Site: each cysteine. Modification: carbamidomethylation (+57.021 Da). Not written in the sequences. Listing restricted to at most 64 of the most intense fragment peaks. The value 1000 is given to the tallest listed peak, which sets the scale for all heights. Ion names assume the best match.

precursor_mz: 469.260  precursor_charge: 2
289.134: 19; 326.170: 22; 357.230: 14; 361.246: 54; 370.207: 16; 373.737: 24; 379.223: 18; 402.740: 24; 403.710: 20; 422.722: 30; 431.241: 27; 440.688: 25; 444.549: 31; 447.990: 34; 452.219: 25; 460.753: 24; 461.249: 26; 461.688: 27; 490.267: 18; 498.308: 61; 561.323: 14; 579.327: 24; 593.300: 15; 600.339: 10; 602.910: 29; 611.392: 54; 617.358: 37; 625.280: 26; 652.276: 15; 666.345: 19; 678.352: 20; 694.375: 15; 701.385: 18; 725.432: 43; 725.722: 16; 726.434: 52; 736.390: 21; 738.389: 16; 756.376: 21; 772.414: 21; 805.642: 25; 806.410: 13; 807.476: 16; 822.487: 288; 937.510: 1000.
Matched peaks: {"361.246": "y_2 +K[hydroxyisobutyryl]K", "498.308": "y_3 +H", "611.392": "y_4 +L", "725.432": "y_5 +N", "822.487": "y_6 +P", "460.753": "prec-NH3^2", "937.510": "prec", "579.327": "internal NLHK[hydroxyisobutyryl]"}
Putative peptide: DPNLHK[hydroxyisobutyryl]K
Conf.: 0.70
Next best: DPNLHKK[hydroxyisobutyryl] (confidence 0.15)
The peaks do not settle the modification site.
Species: Mus musculus

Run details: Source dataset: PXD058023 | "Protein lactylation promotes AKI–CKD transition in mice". The sample under study is from Mus musculus. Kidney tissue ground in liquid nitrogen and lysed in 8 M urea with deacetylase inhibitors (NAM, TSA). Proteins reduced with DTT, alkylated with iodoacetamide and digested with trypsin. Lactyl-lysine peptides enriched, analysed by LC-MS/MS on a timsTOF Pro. Conditions of this sample: material: kidney. Proteins were subjected to digestion with trypsin. Instrument of acquisition: timsTOF Pro. Processing: isotope clusters collapsed and converted to charge 1; other peaks left as measured.